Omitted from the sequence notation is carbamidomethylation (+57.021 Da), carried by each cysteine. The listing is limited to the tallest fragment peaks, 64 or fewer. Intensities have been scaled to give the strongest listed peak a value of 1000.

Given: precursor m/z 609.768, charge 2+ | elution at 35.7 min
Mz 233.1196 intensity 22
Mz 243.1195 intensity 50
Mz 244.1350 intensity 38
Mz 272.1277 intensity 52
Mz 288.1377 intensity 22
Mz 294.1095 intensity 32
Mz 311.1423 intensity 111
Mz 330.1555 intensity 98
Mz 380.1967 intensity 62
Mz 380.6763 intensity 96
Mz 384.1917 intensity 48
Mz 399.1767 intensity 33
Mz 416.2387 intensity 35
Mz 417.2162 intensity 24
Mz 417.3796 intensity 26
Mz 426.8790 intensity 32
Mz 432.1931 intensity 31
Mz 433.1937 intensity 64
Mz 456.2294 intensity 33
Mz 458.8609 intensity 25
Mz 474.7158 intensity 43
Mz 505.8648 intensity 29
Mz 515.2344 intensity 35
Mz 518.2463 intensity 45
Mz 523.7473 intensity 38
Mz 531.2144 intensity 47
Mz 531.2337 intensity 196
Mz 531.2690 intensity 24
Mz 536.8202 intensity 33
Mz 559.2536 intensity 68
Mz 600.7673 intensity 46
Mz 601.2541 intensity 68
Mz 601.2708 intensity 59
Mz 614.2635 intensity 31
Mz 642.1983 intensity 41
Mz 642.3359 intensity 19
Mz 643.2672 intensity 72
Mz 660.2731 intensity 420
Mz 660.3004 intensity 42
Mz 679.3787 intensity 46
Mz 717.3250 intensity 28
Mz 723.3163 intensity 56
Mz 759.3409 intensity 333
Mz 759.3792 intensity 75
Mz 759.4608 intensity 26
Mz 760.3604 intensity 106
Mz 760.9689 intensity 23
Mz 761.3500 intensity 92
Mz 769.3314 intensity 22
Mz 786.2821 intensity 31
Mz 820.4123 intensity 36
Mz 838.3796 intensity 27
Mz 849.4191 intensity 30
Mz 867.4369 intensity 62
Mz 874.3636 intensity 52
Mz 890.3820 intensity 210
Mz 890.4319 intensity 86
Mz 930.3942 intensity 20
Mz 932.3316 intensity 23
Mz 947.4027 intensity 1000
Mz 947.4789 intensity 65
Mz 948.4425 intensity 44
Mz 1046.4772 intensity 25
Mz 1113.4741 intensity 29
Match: DGVGMVEY(+79.97)LR (99%)
Matched intensity: 53%
Bonds covered: 6 of 9
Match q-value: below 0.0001
From protein: Serine/arginine-rich splicing factor 9 (SRSF9, Q13242)
Protein positions: 145-154
Ion assignments: y3 (531.2337), y4 (660.2731), y5 (759.3409), y6 (890.3820), y7 (947.4027), y8 (1046.4772), y8^2 (523.7473), b3 (272.1277), b6 (559.2536), y8-NH3^2 (515.2344), precursor-H2O^2 (600.7673), precursor-NH3^2 (601.2541), internal-VGM (288.1377), precursor-H2O^2+i (601.2708)

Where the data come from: Derived from Homo sapiens. Conditions of this sample: strain: HEK293T; material: cell lysate; extract: TiO2 phosphopeptide enrichment. Protein cleavage by trypsin.